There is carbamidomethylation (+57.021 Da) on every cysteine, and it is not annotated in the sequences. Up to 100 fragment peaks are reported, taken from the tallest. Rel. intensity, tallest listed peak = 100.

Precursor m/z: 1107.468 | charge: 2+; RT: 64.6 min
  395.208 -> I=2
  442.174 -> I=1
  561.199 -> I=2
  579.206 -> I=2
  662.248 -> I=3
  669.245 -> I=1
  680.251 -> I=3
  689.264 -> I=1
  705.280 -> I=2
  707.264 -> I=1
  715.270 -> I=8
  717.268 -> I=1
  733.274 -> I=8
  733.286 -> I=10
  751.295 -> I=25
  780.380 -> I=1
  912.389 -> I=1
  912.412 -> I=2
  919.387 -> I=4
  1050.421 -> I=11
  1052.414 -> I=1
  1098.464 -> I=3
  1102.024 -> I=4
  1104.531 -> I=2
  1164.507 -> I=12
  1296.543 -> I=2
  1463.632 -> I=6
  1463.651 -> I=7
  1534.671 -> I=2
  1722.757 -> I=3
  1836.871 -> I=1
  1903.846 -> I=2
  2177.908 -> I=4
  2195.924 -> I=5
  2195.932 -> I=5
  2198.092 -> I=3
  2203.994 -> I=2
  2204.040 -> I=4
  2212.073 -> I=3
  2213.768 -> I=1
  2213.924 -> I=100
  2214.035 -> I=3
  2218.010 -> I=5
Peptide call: DSGMTSTAPAMPDGDWQAYGR (confidence 90%)
Chemical formula: C92H136N26O34S2 | Intensity explained: 70% | Bonds covered: 9 of 20 | Measured neutral mass: 2212.921 Da
Ion assignments: 395.208 = y3; 780.380 = y6; 1164.507 = y10; 1463.632 = y13; 1534.671 = y14; 1722.757 = y16; 912.412 = y17 2+; 579.206 = b6; 680.251 = b7; 751.295 = b8; 919.387 = b10; 1050.421 = b11; 561.199 = b6-H2O; 662.248 = b7-H2O; 733.286 = b8-H2O; 1098.464 = prec-H2O 2+; 2213.924 = prec

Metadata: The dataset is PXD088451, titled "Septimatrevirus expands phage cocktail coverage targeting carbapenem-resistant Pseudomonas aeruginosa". The enzyme used for digestion was trypsin. Data acquired on timsTOF HT.